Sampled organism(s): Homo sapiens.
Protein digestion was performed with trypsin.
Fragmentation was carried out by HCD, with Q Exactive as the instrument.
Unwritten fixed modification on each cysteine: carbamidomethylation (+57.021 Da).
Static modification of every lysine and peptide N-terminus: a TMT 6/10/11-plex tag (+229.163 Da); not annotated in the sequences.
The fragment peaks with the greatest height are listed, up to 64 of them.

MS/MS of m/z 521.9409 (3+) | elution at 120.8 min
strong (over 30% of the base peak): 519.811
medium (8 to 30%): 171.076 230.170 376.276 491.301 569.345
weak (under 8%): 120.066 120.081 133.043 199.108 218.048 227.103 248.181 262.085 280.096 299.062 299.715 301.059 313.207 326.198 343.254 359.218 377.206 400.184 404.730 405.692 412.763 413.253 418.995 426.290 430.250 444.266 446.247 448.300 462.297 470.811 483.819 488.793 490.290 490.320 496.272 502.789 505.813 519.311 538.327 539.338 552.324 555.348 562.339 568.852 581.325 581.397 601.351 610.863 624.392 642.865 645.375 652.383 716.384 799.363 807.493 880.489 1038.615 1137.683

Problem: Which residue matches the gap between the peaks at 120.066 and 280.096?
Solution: The peaks are 160.030 apart, matching cysteine (C) with carbamidomethylation with residue mass 160.031.

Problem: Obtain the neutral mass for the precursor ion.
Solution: 1562.801 Da, where the mass equals 3 times (m/z − 1.00728).

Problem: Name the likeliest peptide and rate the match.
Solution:
#1 LVRPEVDVM(ox)CT - 99%

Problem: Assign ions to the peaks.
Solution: y_1 120.066; immonium C(cam) 133.043; int(PE-CO) 199.108; int(PE) 227.103; whole tag 230.170; y_2-H2O 262.085; y_2 280.096; b_3++ 299.715; b_1 343.254; b_5++ 412.763; b_6++ 462.297; b_7++ 519.811; b_8++ 569.345; b_3-NH3 581.397; b_9++ 642.865; b_5-NH3 807.493; b_7 1038.615; b_8 1137.683

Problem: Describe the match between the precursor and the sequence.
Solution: Calculated m/z: 521.9406; error: +0.6 ppm.

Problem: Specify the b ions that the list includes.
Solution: b1, b3, b5, b6, b7, b8 and b9.